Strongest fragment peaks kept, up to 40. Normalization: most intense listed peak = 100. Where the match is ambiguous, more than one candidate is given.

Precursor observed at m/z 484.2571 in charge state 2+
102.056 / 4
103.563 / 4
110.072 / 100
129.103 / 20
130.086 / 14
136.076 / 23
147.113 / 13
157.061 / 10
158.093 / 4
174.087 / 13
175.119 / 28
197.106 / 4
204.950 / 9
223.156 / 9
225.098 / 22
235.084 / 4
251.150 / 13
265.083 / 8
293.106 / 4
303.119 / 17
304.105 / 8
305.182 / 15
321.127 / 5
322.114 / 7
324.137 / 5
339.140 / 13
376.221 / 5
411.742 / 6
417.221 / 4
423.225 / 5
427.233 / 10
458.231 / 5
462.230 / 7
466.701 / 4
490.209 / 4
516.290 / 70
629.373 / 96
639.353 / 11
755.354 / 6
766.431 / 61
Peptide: NSHLNNLR [confident]
PTMs: none
Elemental formula: C39H66N16O13
Calculated mass: 966.4995 Da
Precursor error: +0.1 ppm
Bond coverage: 5 of 7
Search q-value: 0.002
Precursor neutral mass: 966.500 Da
Interpreted peaks: imm. H (110.07), y5 (629.37), y4 (516.29), y6 (766.43), y1 (175.12), SH internal (225.10), a2 (174.09), b3 (339.14), HL internal (251.15), y7^2+ (427.23), HL-CO internal (223.16), b3-NH3 (322.11), b3-H2O (321.13), y1-NH3 (158.09)

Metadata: The protease here was trypsin. Which instrument? Orbitrap Fusion. The software merged each recognised isotope cluster into one peak at charge 1.